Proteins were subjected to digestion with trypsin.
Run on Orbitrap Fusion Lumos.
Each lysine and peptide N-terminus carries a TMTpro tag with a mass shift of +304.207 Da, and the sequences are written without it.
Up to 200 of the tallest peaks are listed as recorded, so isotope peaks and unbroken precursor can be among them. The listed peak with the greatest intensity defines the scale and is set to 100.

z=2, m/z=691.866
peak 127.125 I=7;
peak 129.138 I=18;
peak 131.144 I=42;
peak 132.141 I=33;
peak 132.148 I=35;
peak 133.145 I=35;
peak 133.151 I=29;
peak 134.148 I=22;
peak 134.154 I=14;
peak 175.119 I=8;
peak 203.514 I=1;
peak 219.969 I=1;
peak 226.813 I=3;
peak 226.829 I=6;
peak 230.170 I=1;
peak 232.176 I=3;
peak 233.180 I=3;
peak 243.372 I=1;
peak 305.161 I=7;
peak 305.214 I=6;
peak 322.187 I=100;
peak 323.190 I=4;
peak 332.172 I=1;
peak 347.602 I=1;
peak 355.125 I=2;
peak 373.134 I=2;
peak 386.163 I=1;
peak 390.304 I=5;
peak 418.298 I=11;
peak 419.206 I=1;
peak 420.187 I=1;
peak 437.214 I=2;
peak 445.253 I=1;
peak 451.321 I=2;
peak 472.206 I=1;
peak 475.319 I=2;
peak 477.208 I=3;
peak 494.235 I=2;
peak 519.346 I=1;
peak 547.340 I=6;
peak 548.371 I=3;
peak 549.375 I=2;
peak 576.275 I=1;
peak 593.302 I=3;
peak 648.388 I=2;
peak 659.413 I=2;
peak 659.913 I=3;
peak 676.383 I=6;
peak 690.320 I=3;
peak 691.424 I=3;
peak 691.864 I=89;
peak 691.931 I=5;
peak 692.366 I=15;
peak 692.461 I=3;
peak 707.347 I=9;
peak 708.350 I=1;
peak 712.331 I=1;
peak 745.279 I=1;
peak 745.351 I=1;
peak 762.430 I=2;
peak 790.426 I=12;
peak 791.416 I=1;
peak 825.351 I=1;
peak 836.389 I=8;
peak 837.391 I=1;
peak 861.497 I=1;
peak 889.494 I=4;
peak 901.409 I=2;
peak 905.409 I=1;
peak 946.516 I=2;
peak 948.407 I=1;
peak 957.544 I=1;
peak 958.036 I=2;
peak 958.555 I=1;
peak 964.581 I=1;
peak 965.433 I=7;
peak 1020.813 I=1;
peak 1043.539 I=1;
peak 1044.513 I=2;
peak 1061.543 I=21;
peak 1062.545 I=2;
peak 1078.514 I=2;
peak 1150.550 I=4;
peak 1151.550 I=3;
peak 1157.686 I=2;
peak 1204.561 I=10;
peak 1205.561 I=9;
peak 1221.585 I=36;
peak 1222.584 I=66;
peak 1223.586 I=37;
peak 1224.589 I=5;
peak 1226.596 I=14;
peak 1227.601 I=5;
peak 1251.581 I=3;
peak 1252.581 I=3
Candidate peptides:
1. IEENVGDFR	secure
Modified residues: only the fixed ones
Chemical formula: C54[13C]7H96N14[15N]2O20
Calculated monoisotopic mass: 1381.7162 Da
Bonds covered: 8 of 8
Observed mass: 1381.717 Da
Assigned peaks:
127.13,reporter
129.14,reporter
131.14,reporter
132.14,reporter
132.15,reporter
133.15,reporter
133.15,reporter
134.15,reporter
134.15,reporter
175.12,y1
305.16,y2-NH3
305.21,tag ion
322.19,y2
323.19,y2+i
355.13,int(EEN-H2O)
373.13,int(EEN)
390.30,a1
418.30,b1
419.21,y3-H2O
420.19,y3-NH3
437.21,y3
472.21,int(EENV)
477.21,y4-NH3
494.24,y4
519.35,a2
547.34,b2
576.28,y5-NH3
593.30,y5
648.39,a3
676.38,b3
691.86,precursor(2+)
692.37,precursor(2+)+i
707.35,y6
708.35,y6+i
762.43,a4
790.43,b4
836.39,y7
837.39,y7+i
861.50,a5
889.49,b5
946.52,b6
948.41,y8-NH3
965.43,y8
1043.54,b7-H2O
1044.51,b7-NH3
1061.54,b7
1062.55,b7+i